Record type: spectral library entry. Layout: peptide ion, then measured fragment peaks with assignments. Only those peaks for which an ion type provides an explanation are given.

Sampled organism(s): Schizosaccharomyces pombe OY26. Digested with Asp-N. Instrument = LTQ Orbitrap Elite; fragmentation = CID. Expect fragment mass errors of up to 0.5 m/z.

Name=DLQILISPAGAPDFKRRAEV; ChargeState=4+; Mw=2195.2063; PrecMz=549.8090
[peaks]
1. 201.0|7.6 a2
2. 339.2|2.4 b3-H2O
3. 357.2|4.6 b3
4. 470.3|4.9 b4
5. 472.1|100.0 y13+++
6. 501.2|45.0 y14+++
7. 576.6|12.5 y16+++
8. 583.3|6.2 b5
9. 584.3|1.5 b5 isotope
10. 614.4|31.3 y17+++ or y11-H2O++
11. 623.5|26.6 y11++
12. 657.1|24.9 y18+++
13. 659.0|8.7 y12++
14. 696.4|5.7 b6
15. 707.8|44.2 y13++
16. 750.9|14.3 y14++
17. 765.4|2.5 b7-H2O
18. 783.4|5.3 b7
19. 784.5|1.6 b7 isotope
20. 807.9|14.8 y15++
21. 864.2|4.8 y16++
P(correct): 0.99

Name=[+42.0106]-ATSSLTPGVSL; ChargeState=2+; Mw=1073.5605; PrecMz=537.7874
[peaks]
1. 219.0|79.3 y2
2. 389.3|8.5 b4
3. 454.2|17.5 y5-H2O
4. 472.3|100.0 y5
5. 473.2|14.3 y5 isotope
6. 484.2|43.1 b5-H2O
7. 502.2|31.3 b5
8. 573.3|73.7 y6
9. 574.4|13.5 y6 isotope
10. 585.3|9.0 b6-H2O
11. 686.4|18.6 y7
12. 838.4|37.9 b9-H2O
13. 839.4|8.5 b9-H2O isotope
14. 842.6|4.0 y9-H2O
15. 856.4|85.2 b9
16. 857.4|18.3 b9 isotope
17. 860.4|8.4 y9
18. 925.4|11.9 b10-H2O
19. 943.4|10.9 b10
20. 944.5|3.8 b10 isotope
P(correct): 0.99

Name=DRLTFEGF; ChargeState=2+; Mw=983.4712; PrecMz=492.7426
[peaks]
1. 166.0|27.1 y1
2. 223.0|47.5 y2
3. 255.0|5.3 b2-NH3
4. 272.1|8.2 b2
5. 334.1|13.0 y3-H2O
6. 352.1|10.6 y3
7. 353.2|2.8 y3 isotope
8. 385.2|10.8 b3
9. 458.2|6.7 a4
10. 468.2|7.9 b4-H2O
11. 499.2|10.1 y4
12. 600.3|8.8 y5
13. 633.3|44.2 b5
14. 634.4|4.5 b5 isotope
15. 713.3|9.3 y6
16. 762.3|100.0 b6
17. 763.3|5.9 b6 isotope
18. 801.3|4.5 b7-H2O
19. 819.3|61.1 b7
20. 820.3|3.9 b7 isotope
P(correct): 0.99